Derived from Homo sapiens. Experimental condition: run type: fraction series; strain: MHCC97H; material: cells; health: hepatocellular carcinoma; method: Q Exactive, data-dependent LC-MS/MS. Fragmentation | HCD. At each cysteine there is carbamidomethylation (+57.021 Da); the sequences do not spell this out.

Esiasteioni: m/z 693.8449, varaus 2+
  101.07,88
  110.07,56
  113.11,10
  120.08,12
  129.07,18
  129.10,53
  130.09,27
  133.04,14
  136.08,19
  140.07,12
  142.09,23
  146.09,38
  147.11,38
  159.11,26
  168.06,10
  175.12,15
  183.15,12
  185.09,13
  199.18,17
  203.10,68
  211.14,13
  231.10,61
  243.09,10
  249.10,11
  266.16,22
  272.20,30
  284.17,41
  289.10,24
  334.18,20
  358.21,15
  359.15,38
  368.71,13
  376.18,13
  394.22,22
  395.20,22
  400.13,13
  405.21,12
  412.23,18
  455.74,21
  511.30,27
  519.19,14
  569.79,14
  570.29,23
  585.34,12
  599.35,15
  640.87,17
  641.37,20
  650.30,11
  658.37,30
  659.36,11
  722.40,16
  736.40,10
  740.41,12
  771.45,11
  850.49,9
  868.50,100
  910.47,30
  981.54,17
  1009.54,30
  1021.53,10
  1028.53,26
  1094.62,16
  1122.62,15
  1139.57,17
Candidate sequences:
* TEQCPLFVQHK	near certain
PTMs: only the fixed ones; Molecular formula: C61H95N17O18S; Mass error: -0.7 ppm; Bond coverage: 9 of 10; Source protein: RING finger protein unkempt homolog (UNK, Q9C0B0); Measured neutral mass: 1385.675 Da
Peak annotations: y1 at 147.11 | y2 at 284.17 | y3 at 412.23 | y4 at 511.30 | y5 at 658.37 | y6 at 771.45 | y7 at 868.50 | y8 at 1028.53 | b2 at 231.10 | b3 at 359.15 | b4 at 519.19 | y1-H2O at 129.10 | y1-NH3 at 130.09 | y2-H2O at 266.16 | y3-H2O at 394.22 | y3-NH3 at 395.20 | y9-NH3 at 1139.57 | y9-NH3^2 at 570.29 | a2 at 203.10 | int(PL-CO) at 183.15 | int(PL) at 211.14 | int(QC) at 289.10 | int(PLF) at 358.21 | int(PLFVQH) at 722.40 | imm(Q) at 101.07 | imm(H) at 110.07 | imm(F) at 120.08 | imm(C(cam)) at 133.04